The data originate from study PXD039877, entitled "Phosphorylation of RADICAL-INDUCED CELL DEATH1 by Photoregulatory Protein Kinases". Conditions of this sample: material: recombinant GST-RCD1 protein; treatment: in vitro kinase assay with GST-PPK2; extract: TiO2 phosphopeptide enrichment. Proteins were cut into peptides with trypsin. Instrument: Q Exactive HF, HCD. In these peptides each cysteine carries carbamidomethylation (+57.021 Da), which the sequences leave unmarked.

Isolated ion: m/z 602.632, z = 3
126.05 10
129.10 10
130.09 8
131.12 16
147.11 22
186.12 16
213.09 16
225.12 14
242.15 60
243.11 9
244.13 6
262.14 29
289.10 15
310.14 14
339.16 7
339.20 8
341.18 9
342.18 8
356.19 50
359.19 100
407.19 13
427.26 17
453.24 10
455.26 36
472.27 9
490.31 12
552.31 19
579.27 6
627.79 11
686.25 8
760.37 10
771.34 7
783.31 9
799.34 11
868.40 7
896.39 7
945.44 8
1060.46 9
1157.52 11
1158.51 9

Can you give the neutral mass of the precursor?
From (m/z − 1.00728) × 3 we get 1804.874 Da.

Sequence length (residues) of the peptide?
Length: 16 residues.

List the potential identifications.
LQNVPPPN(deam)GQCQIPDK (prob. 98%)

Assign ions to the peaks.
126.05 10 unassigned
129.10 10 y1-18
130.09 8 y1-17
131.12 16 unassigned
147.11 22 y1
186.12 16 unassigned
213.09 16 internal PN(deam)
225.12 14 b2-17
242.15 60 b2
243.11 9 internal QN
244.13 6 y2-18
262.14 29 y2
289.10 15 internal QC
310.14 14 internal PPN(deam)
339.16 7 b3-17
339.20 8 internal QIP
341.18 9 y3-18
342.18 8 internal QNV
356.19 50 b3
359.19 100 y3
407.19 13 internal PPPN(deam)
427.26 17 a4
453.24 10 unassigned
455.26 36 b4
472.27 9 y4
490.31 12 unassigned
552.31 19 b5
579.27 6 y10^2
627.79 11 y11^2
686.25 8 internal PN(deam)GQCQ
760.37 10 y6
771.34 7 unassigned
783.31 9 unassigned
799.34 11 unassigned
868.40 7 unassigned
896.39 7 unassigned
945.44 8 y8
1060.46 9 y9
1157.52 11 y10
1158.51 9 unassigned

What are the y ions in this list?
y1, y2, y3, y4, y6, y8, y9, y10 and y11.

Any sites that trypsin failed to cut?
The peptide contains none.